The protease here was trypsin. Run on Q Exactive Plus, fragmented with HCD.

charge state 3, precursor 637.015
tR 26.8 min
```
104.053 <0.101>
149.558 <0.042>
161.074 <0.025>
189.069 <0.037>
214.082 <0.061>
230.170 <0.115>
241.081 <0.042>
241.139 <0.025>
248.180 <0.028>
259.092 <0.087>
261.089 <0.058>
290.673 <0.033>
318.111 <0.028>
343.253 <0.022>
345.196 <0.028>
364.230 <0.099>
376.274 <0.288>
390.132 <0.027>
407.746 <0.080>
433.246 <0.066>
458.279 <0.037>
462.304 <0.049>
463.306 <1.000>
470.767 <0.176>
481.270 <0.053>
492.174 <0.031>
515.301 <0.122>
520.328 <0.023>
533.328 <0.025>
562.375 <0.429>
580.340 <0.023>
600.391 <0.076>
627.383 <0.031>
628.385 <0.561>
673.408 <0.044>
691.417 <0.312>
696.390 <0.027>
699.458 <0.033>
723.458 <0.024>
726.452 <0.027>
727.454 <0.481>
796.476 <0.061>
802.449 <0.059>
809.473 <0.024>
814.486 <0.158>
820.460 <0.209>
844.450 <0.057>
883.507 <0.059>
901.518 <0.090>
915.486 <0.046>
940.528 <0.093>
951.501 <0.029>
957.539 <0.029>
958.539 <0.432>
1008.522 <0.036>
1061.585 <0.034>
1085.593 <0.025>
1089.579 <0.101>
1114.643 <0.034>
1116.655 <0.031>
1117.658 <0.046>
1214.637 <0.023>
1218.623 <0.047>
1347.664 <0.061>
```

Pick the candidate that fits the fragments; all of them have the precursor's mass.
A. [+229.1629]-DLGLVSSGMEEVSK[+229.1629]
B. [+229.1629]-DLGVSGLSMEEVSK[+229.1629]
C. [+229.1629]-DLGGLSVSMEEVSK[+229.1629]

A. Counting the matched b and y ions gives 18 for A, 13 for B and 13 for C.

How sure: 99%
Peak identities: y1 at 376.274, y2 at 463.306, y3 at 562.375, y4 at 691.417, y5 at 820.460, y6 at 951.501, y7 at 1008.522, b1 at 345.196, b2 at 458.279, b3 at 515.301, b4 at 628.385, b5 at 727.454, b6 at 814.486, b7 at 901.518, b8 at 958.539, b9 at 1089.579, b10 at 1218.623, b11 at 1347.664, y4-H2O at 673.408, y5-H2O at 802.449, b6-H2O at 796.476, b7-H2O at 883.507, b8-H2O at 940.528, a4 at 600.391, a5 at 699.458, a9 at 1061.585, internal GM-CO at 161.074, internal GM at 189.069, internal EE-H2O at 241.081, internal EE at 259.092, internal ME at 261.089, internal GME at 318.111, internal MEE at 390.132, Imm-M at 104.053, tag ion at 230.170